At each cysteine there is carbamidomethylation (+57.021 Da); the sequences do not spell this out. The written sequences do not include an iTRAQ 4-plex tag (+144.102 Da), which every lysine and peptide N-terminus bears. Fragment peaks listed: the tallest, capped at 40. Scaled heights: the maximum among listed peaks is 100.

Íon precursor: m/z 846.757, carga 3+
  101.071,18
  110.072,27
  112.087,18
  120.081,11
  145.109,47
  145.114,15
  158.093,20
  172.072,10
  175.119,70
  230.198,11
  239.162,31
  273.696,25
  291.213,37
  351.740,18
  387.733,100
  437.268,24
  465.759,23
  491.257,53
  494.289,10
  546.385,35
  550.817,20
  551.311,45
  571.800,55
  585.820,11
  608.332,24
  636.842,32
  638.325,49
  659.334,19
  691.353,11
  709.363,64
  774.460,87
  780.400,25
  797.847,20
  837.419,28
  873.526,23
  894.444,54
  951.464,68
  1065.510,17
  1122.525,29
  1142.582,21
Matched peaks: 175.119 [y1 +R], 491.257 [y4 +SQT], 638.325 [y5 +F], 709.363 [y6 +A], 780.400 [y7 +A], 837.419 [y8 +G], 894.444 [y9 +G], 951.464 [y10 +G], 1065.510 [y11 +N], 1122.525 [y12 +G], 774.460 [b4], 387.733 [b4^2], 873.526 [b5 +V], 437.268 [b5^2], 494.289 [b7^2 +GG], 551.311 [b8^2 +N], 608.332 [b9^2 +N], 636.842 [b10^2 +G], 158.093 [y1-NH3], 691.353 [y6-H2O], 230.198 [a1], 172.072 [int GN], 101.071 [imm(Q)], 112.087 [imm(R-NH3)], 120.081 [imm(F)], 145.109 [tag ion]
Top candidate: IEKDVGGNNGGSGNGGGAAFSQTR (high)
Chemical formula: C98[13C]6H168N34[15N]2O38
Explained intensity: 73%
Backbone bonds with an ion: 16 of 23
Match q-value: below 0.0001
Organism: Mus musculus

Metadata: Origin (species): Mus musculus. Recorded for this sample: material: primary astrocytes; extract: singly phosphorylated peptides; fraction: 2. Digestion enzyme: trypsin. MS instrument: Q Exactive.